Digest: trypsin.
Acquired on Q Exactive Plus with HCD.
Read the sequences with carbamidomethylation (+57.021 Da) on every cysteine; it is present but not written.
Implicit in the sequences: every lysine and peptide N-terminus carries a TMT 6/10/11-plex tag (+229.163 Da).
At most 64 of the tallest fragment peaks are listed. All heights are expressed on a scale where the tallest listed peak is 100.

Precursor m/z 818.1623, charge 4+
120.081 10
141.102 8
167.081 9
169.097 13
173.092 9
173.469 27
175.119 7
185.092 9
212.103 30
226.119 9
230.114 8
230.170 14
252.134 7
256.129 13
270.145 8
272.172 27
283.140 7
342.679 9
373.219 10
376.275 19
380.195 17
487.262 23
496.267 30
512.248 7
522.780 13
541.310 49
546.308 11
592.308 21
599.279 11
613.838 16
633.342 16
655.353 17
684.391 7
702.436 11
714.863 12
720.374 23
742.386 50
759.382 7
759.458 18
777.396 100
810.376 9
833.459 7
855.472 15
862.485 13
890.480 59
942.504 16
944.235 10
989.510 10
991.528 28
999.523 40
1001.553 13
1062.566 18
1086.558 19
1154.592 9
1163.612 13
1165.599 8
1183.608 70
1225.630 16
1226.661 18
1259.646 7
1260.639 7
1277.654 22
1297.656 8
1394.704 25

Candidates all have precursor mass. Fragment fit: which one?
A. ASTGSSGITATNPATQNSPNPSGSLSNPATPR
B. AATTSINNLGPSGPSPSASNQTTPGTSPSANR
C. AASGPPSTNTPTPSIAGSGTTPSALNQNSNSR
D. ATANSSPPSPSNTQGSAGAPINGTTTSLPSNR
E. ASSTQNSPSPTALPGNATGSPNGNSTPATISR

Option A, ASTGSSGITATNPATQNSPNPSGSLSNPATPR. Matches among the b and y ions: 23 for A, 1 for B, 1 for C, 3 for D and 2 for E.

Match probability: 0.99
Explained peaks: 175.119 -> y(1) +R; 272.172 -> y(2) +P; 373.219 -> y(3) +T; 541.310 -> y(5) +PA; 655.353 -> y(6) +N; 742.386 -> y(7) +S; 855.472 -> y(8) +L; 942.504 -> y(9) +S; 999.523 -> y(10) +G; 1086.558 -> y(11) +S; 1183.608 -> y(12) +P; 592.308 -> y(12)++; 1297.656 -> y(13) +N; 1394.704 -> y(14) +P; 546.308 -> b(4); 633.342 -> b(5) +S; 720.374 -> b(6) +S; 777.396 -> b(7) +G; 890.480 -> b(8) +I; 991.528 -> b(9) +T; 1062.566 -> b(10) +A; 1163.612 -> b(11) +T; 1277.654 -> b(12) +N; 1165.599 -> y(12)-H2O; 759.382 -> b(7)-H2O; 1259.646 -> b(12)-H2O; 1260.639 -> b(12)-NH3; 862.485 -> a(8); 141.102 -> internal PA-CO; 167.081 -> internal SP-H2O; 169.097 -> internal PA; 173.092 -> internal TA; 185.092 -> internal SP; 212.103 -> internal NP; 230.114 -> internal TQ; 252.134 -> internal PAT-H2O; 270.145 -> internal PAT; 283.140 -> internal NPA; 512.248 -> internal PATQN; 599.279 -> internal PATQNS; 230.170 -> cleaved tag